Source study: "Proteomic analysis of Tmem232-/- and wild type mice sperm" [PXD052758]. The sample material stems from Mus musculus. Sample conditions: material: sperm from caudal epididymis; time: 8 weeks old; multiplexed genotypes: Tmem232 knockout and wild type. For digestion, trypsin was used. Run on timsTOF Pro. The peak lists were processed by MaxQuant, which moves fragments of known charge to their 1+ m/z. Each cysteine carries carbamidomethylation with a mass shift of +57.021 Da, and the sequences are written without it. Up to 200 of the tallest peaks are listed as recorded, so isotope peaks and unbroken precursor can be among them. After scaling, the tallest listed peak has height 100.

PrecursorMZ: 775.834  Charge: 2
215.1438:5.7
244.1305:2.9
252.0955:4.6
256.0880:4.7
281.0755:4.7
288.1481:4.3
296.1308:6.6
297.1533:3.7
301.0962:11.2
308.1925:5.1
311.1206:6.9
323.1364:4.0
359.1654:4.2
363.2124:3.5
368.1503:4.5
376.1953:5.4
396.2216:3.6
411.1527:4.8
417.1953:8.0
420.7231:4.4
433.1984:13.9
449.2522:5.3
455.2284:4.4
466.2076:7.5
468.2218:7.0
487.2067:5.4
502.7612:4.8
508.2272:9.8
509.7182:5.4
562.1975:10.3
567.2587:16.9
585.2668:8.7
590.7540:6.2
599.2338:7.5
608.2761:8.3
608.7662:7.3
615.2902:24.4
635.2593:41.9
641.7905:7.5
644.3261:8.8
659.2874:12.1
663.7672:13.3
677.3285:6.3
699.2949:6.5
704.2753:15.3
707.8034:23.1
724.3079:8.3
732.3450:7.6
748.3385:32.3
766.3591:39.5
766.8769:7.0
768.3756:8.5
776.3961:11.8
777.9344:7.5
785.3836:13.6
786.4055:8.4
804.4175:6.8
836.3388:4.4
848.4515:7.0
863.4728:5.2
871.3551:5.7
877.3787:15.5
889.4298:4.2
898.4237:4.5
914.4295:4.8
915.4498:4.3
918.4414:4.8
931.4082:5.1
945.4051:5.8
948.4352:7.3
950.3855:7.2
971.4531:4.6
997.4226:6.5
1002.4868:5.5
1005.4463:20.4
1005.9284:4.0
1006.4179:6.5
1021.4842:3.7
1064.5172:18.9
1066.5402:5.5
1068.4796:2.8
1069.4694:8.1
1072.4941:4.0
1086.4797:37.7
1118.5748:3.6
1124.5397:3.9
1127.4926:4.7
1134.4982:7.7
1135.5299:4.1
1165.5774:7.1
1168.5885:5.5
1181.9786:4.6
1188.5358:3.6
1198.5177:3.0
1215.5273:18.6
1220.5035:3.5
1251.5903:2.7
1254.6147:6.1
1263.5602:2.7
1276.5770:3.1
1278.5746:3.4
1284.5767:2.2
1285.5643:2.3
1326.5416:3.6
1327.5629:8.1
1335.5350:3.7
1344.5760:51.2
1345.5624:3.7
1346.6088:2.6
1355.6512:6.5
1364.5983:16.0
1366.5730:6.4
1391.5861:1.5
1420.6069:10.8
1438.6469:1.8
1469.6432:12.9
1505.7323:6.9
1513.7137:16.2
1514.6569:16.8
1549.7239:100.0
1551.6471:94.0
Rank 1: SKDHFGLEGDEEST
Chance of being right: 0.99
Modifications: none
Formula: C64H95N17O28
Bond coverage: 10 of 13
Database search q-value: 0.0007
From protein: Talin-1 (Tln1, P26039)
Location: 405-418
Neutral mass: 1549.653 Da
Cleavage: one end was not made by the enzyme
Labelled peaks: b12 (1344.5760), b10 (1086.4797), b5 (615.2902), b13-NH3++ (707.8034), b11 (1215.5273), b7 (785.3836), y5-H2O (562.1975), b7-NH3 (768.3756), b11++ (608.2761), b12-NH3 (1327.5629), b10-NH3 (1069.4694), b4 (468.2218), b8 (914.4295), b9 (971.4531), y12 (1335.5350), b12-H2O (1326.5416), y11 (1220.5035), b11-NH3 (1198.5177), b10-H2O (1068.4796)